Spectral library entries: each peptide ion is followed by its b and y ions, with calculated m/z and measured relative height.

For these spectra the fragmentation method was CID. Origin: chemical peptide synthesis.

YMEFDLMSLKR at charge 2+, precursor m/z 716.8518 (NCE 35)
(295.111 22) b2
(303.214 7) y2
(374.231 11) y6++
(416.298 14) y3
(424.154 29) b3
(503.330 51) y4
(505.279 16) y8++
(569.800 97) y9++
(571.222 24) b4
(629.796 14) b10++
(634.370 53) y5
(635.320 100) y10++
(686.249 65) b5
(747.455 85) y6
(799.333 10) b6
(862.482 76) y7
(930.374 9) b7
(1009.550 92) y8
(1017.406 6) b8
(1130.490 6) b9
(1138.593 82) y9
(1258.585 4) b10
(1269.633 7) y10

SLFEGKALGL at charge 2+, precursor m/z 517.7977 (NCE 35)
(189.123 16) y2
(201.123 20) b2
(251.173 1) y5++
(302.207 4) y3
(344.205 1) y7++
(348.192 13) b3
(367.198 1) b7++
(373.245 2) y4
(417.740 100) y8++
(423.740 1) b8++
(452.250 3) b9++
(474.282 1) y9++
(477.234 16) b4
(501.340 3) y5
(534.256 1) b5
(558.361 40) y6
(662.351 3) b6
(687.404 33) y7
(733.388 6) b7
(834.472 69) y8
(846.472 39) b8
(903.493 9) b9
(947.556 1) y9